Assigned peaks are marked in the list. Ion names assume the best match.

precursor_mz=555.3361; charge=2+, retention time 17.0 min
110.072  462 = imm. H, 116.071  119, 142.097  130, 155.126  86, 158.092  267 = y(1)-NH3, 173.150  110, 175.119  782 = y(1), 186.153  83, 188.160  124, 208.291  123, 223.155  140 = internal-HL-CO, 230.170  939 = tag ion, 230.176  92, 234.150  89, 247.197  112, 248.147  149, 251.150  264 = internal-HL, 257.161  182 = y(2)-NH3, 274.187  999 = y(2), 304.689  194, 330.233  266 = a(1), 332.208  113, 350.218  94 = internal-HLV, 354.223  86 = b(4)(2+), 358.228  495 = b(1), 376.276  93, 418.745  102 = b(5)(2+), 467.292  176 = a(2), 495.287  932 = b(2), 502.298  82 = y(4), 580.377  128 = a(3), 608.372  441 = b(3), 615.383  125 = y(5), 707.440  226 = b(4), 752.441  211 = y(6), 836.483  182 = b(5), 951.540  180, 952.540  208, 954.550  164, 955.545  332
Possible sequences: {"(tmt)-QHLVEVR": "very strong"}
Formula: C46[13C]4H85N14[15N]O13
Monoisotopic mass: 1108.6556 Da
Explained intensity: 75%
Bonds covered: 6 of 6
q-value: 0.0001
Source protein: Cytoplasmic dynein 1 heavy chain 1 (DYNC1H1, Q14204)
Protein positions: 3302-3308
Taxon: Homo sapiens

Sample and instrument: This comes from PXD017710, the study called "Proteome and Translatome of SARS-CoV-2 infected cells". The biological material was derived from Homo sapiens. The protease here was trypsin. Data were collected with HCD fragmentation on Q Exactive HF.